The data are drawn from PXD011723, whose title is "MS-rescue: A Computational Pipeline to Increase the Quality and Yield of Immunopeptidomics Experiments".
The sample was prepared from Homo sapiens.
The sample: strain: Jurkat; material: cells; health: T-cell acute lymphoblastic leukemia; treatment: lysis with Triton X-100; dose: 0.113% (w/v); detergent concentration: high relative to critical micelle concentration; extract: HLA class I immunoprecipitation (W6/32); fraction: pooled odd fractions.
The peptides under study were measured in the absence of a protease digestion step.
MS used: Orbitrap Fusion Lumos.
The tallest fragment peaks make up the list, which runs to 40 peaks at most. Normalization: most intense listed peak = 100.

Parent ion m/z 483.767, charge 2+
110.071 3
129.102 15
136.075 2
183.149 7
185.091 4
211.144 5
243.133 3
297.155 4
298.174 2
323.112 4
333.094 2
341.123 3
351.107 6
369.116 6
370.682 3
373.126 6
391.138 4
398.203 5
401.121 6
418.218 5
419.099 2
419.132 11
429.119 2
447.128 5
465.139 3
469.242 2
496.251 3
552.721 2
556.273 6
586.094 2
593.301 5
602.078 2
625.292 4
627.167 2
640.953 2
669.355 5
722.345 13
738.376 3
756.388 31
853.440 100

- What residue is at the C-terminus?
  L/I, leucine or isoleucine.

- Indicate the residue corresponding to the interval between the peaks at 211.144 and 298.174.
  The residue matching the gap of 87.030 is serine (S), residue mass 87.032.

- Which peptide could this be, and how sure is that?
  - LPSLSAHEL 99%

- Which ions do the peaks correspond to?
  853.440 -> y8, 756.388 -> y7, 183.149 -> a2, 556.273 -> y5, 669.355 -> y6, 418.218 -> b8^2, 593.301 -> int(PSLSAH), 398.203 -> y3, 211.144 -> b2, 185.091 -> int(PS), 243.133 -> y2-18, 738.376 -> y7-18, 110.071 -> imm. H, 469.242 -> y4, 298.174 -> b3

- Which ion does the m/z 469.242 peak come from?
  The peak at m/z 469.242 is assigned to y4, which represents the last 4 residues (AHEL), charge 1+.

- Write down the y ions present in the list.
  y3, y4, y5, y6, y7 and y8.

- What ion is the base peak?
  The peak at m/z 853.440 belongs to y8, i.e. the last 8 residues (PSLSAHEL), charge 1+.